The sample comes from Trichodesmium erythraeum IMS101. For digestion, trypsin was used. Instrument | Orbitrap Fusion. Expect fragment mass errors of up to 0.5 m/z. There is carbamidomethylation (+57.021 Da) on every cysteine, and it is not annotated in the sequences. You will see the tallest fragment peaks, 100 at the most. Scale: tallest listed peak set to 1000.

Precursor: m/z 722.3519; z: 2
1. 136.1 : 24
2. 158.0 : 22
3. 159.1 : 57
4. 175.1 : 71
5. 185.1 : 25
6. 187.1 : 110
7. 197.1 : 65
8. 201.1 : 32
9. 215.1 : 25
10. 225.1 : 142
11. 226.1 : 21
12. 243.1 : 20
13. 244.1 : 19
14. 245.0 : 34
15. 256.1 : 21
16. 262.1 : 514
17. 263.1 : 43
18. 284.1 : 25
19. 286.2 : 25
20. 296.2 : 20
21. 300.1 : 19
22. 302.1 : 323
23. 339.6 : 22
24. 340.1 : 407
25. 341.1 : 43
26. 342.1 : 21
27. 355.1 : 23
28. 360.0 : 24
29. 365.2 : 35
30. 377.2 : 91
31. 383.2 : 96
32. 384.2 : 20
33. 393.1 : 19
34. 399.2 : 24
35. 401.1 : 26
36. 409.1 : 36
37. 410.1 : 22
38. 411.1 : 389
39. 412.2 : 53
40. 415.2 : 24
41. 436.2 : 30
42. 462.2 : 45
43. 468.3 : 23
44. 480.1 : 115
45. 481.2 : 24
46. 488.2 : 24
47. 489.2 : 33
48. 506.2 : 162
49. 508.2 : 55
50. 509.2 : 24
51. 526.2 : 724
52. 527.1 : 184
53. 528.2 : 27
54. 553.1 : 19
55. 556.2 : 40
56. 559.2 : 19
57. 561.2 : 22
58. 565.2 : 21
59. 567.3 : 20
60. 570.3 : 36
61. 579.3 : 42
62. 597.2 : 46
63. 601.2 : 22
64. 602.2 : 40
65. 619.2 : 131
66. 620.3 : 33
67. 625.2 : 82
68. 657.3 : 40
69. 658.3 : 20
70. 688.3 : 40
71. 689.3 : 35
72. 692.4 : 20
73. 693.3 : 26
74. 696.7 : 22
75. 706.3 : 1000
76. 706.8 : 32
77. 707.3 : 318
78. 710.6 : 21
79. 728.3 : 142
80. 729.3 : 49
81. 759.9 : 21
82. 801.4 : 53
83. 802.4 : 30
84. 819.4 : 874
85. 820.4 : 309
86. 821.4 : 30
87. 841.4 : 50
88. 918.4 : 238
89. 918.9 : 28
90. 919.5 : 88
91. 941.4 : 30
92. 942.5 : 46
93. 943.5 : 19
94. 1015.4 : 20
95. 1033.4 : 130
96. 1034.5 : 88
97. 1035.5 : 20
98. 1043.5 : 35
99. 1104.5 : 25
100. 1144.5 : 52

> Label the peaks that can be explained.
175.1 -> y1 +R, 262.1 -> y2 +S, 377.2 -> y3 +D, 506.2 -> y4 +E, 619.2 -> y5 +I, 706.3 -> y6 +S, 819.4 -> y7 +I, 918.4 -> y8 +V, 1033.4 -> y9 +D, 1104.5 -> y10 +A, 225.1 -> b2 +[-17.0265]-QL, 340.1 -> b3 +D, 411.1 -> b4 +A, 526.2 -> b5 +D, 625.2 -> b6 +V, 158.0 -> y1-NH3, 245.0 -> y2-NH3, 488.2 -> y4-H2O, 489.2 -> y4-NH3, 602.2 -> y5-NH3, 688.3 -> y6-H2O, 801.4 -> y7-H2O, 1015.4 -> y9-H2O, 197.1 -> a2, 383.2 -> a4, 412.2 -> b4+i, 527.1 -> b5+i, 620.3 -> y5+i, 820.4 -> y7+i, 1034.5 -> y9+i

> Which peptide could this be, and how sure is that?
  [-17.0265]-QLDADVISIEDSR [99%]

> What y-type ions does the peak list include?
y1, y2, y3, y4, y5, y6, y7, y8, y9 and y10.

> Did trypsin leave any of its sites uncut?
No missed cleavages.